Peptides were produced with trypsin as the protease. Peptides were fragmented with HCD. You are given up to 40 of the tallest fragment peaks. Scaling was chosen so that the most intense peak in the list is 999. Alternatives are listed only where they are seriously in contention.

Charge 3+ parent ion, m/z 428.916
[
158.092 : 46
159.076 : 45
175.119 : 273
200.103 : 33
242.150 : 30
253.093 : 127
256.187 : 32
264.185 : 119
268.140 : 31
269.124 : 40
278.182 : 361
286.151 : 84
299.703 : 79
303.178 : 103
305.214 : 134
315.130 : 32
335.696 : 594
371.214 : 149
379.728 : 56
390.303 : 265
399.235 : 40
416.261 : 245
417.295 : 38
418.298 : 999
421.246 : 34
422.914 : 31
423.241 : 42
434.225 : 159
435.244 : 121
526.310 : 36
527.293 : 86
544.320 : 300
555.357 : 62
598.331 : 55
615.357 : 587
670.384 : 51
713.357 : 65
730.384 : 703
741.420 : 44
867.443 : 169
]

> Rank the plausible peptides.
[+304.2071]-IHDAQLQR [0.99]

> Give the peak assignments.
158.092 y1-NH3; 175.119 y1; 200.103 internal AQ; 242.150 internal QL; 253.093 internal HD; 278.182 b2++; 286.151 y2-NH3; 303.178 y2; 305.214 cleaved tag; 315.130 internal DAQ; 335.696 b3++; 371.214 b4++; 390.303 a1; 399.235 y3-NH3; 416.261 y3; 418.298 b1; 422.914 parent-H2O+++; 423.241 parent-NH3+++; 434.225 y7++; 435.244 b5++; 526.310 y4-H2O; 527.293 y4-NH3; 544.320 y4; 555.357 b2; 598.331 y5-NH3; 615.357 y5; 670.384 b3; 713.357 y6-NH3; 730.384 y6; 741.420 b4; 867.443 y7

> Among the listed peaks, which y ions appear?
y1, y2, y3, y4, y5, y6 and y7.

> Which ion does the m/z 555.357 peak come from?
m/z: 555.357 | Ion: b2 | Description: the first 2 residues (IH), charge 1+